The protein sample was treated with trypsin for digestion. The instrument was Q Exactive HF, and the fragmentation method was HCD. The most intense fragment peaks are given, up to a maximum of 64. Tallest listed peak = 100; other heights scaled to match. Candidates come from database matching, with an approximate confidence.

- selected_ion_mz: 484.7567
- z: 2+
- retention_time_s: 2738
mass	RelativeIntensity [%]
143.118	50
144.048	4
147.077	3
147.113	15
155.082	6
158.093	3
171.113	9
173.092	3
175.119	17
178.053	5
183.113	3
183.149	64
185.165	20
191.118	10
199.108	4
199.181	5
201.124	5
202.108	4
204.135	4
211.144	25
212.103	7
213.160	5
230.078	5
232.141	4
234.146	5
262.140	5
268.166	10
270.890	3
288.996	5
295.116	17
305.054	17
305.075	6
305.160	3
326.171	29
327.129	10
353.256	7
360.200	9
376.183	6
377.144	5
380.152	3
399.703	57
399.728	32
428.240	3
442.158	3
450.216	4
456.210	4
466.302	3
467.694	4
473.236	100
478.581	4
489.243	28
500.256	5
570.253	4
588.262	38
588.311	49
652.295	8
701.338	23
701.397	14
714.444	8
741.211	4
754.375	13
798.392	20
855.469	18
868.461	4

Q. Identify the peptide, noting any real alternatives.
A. GIPLDPNDK, 0.99

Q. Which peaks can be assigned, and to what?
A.
147.113,y1
262.140,y2
376.183,y3
473.236,y4
588.262,y5
798.392,y7
399.703,y7++
171.113,b2
268.166,b3
456.210,y4-NH3
570.253,y5-H2O
143.118,a2
326.171,int PLD
327.129,int DPN
442.158,int DPND
652.295,int PLDPND

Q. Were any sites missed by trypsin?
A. Count: 0.